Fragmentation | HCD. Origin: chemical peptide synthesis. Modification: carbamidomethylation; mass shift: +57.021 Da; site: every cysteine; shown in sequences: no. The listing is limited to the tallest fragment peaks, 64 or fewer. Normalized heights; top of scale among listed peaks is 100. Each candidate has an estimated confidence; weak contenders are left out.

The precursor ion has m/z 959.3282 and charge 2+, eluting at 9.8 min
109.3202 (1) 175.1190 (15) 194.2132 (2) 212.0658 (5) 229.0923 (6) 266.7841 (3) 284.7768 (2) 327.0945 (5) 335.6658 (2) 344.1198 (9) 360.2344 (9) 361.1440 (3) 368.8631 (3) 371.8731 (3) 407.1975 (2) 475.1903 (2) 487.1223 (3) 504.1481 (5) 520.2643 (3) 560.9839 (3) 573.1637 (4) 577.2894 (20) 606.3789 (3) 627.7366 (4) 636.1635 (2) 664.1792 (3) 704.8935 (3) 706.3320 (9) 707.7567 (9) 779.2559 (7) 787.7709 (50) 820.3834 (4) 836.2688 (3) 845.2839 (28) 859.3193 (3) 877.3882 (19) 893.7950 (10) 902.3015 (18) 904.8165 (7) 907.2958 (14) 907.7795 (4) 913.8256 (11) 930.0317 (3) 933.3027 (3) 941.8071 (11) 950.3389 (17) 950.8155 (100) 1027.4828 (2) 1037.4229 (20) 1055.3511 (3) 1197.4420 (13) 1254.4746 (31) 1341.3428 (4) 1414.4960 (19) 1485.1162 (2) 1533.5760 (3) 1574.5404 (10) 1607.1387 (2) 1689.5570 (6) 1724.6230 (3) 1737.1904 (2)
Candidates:
- NNDCCGCCGNEGCGKR | 99%
Modifications: only the fixed ones; Chemical formula: C66H108N28O29S5; Monoisotopic mass: 1916.6441 Da; Mass error: -1.2 ppm; Share of listed intensity explained: 76%; Bond coverage: 13 of 15; Stretches of unproven order: G9-N10, G14-K15
Ions assigned:
y1: 175.1190
b2-NH3: 212.0658
b2: 229.0923
b3-NH3: 327.0945
b3: 344.1198
y3: 360.2344
b4-NH3: 487.1223
b4: 504.1481
y4: 520.2643
y5: 577.2894
y11 2+: 627.7366
b5: 664.1792
y6: 706.3320
y12 2+: 707.7567
y13-NH3 2+: 779.2559
y13 2+: 787.7709
y14-H2O 2+: 836.2688
y14 2+: 845.2839
y8: 877.3882
y15-NH3 2+: 893.7950
y15 2+: 902.3015
p-NH3 2+: 950.8155
y9: 1037.4229
y10: 1197.4420
y11: 1254.4746
y12: 1414.4960
y13: 1574.5404
y14: 1689.5570